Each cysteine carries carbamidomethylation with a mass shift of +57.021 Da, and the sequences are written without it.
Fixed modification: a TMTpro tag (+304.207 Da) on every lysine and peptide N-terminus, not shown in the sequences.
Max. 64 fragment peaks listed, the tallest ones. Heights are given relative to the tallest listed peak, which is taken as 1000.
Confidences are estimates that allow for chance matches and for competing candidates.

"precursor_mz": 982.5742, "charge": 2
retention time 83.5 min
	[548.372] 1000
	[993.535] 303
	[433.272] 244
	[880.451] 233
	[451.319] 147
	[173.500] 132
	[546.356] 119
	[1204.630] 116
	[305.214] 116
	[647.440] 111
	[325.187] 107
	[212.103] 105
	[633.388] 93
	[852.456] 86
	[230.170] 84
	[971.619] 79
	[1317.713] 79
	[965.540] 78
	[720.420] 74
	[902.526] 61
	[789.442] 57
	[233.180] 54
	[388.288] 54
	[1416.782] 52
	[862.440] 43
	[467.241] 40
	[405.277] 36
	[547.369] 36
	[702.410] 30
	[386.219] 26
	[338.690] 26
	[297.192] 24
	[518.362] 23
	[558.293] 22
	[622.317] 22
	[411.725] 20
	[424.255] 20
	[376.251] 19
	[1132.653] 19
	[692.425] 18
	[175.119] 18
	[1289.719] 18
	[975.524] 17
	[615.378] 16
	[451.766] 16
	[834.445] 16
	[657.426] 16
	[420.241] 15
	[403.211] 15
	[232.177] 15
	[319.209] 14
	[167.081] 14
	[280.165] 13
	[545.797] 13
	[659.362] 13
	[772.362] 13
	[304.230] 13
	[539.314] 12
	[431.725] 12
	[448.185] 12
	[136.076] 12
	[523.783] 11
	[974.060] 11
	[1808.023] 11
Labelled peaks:
internal PN 212.103
tag ion 305.214
internal LPN 325.187
a1 405.277
internal PNIV 424.255
b1 433.272
internal LSSC 448.185
y1 451.319
a2 518.362
b2 546.356
y2 548.372
b3-H2O 615.378
b3 633.388
y3 647.440
a4 692.425
b4-H2O 702.410
b4 720.420
a5 852.456
b5-H2O 862.440
b5 880.451
a6 965.540
y6 971.619
precursor-NH3++ 974.060
b6-H2O 975.524
b6 993.535
b8 1204.630
a9 1289.719
b9 1317.713
b10 1416.782
Candidate peptides:
1) QLSSCLPNIVPK - almost certain
Mods: only the fixed ones; Chemical formula: C75[13C]14H152N18[15N]4O24S; Error: -4.2 ppm; Share of listed intensity explained: 78%; Stretches of unproven order: P7-N8

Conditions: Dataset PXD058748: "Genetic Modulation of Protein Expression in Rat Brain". Derived from Rattus norvegicus. Proteins were subjected to digestion with trypsin. The spectra come from Orbitrap Fusion, and fragmentation was by HCD.